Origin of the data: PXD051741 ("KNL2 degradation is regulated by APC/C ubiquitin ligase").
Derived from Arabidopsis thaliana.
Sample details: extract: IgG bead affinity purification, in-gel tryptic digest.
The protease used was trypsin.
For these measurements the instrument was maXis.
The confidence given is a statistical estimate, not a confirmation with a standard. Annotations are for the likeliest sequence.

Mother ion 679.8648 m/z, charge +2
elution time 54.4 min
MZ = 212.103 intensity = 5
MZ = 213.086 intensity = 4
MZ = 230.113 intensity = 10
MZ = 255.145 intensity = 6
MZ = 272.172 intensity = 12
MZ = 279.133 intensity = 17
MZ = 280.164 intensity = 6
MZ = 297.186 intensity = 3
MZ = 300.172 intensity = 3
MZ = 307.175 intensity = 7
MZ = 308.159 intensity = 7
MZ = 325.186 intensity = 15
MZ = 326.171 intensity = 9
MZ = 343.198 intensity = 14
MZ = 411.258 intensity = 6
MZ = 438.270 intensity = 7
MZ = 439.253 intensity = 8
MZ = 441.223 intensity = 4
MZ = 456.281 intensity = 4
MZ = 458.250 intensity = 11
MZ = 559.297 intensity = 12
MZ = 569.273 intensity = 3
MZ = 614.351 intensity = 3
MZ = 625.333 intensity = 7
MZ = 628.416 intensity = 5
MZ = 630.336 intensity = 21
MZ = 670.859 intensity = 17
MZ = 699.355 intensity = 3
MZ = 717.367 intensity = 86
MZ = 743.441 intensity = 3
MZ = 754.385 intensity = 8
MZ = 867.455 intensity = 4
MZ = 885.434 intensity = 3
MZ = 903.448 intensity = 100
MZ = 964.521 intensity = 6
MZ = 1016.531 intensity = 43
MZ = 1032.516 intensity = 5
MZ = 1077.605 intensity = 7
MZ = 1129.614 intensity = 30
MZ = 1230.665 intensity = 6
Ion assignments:
272.172  y2+
458.250  y3+
559.297  y4+
630.336  y5+
717.367  y6+
903.448  y7+
1016.531  y8+
1129.614  y9+
1230.665  y10+
230.113  b2+
343.198  b3+
456.281  b4+
255.145  y2-NH3+
441.223  y3-NH3+
699.355  y6-H2O+
885.434  y7-H2O+
212.103  b2-H2O+
213.086  b2-NH3+
325.186  b3-H2O+
326.171  b3-NH3+
438.270  b4-H2O+
439.253  b4-NH3+
625.333  b5-NH3+
670.859  prec-H2O++
300.172  int LW
Call: QTLLWSATWPR, very high
Molecular formula: C64H95N17O16 | Theoretical neutral mass: 1357.7143 Da | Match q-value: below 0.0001 | Neutral mass: 1357.715 Da